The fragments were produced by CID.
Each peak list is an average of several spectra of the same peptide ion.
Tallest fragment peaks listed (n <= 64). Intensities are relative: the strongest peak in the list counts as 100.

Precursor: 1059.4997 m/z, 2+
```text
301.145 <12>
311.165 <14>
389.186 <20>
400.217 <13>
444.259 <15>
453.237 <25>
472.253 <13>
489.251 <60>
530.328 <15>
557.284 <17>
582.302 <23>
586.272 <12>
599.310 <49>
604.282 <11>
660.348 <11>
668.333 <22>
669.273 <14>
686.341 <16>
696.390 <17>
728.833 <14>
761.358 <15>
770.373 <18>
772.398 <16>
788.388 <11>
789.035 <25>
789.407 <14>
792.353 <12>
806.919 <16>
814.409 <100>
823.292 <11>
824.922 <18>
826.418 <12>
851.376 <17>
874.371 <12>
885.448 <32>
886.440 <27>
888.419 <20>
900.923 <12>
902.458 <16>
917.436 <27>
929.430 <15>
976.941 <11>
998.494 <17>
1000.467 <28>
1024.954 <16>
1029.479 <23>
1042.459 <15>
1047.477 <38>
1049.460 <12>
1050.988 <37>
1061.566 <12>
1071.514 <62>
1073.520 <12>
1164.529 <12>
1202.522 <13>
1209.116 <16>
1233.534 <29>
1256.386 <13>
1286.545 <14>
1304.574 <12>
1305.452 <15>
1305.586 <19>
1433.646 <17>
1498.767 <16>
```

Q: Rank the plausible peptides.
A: ASAAVAGASTEMADAPLDWAGR (confidence 0.99)

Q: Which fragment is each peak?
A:
y4	489.25
y5	604.28
y7	814.41
y8	885.45
y9	1000.47
y10	1071.51
y11	1202.52
b4	301.15
b5	400.22
b8	599.31
b9	686.34
b12	1047.48
b14	1233.53
b15	1304.57
y5-H2O	586.27
y17-NH3++	851.38
y18-NH3++	900.92
b6-H2O	453.24
b9-H2O	668.33
b12-H2O	1029.48
b15-H2O	1286.55
precursor-NH3++	1050.99
y8 iso1	886.44
b15 iso1	1305.59

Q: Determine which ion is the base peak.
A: m/z 814.409 represents y7, namely the last 7 residues (PLDWAGR), charge 1+.

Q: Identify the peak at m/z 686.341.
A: m/z 686.341 is identified as b9, representing the first 9 residues (ASAAVAGAS), charge 1+.

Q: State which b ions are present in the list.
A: b4, b5, b8, b9, b12, b14 and b15.

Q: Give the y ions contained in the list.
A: y4, y5, y7, y8, y9, y10 and y11.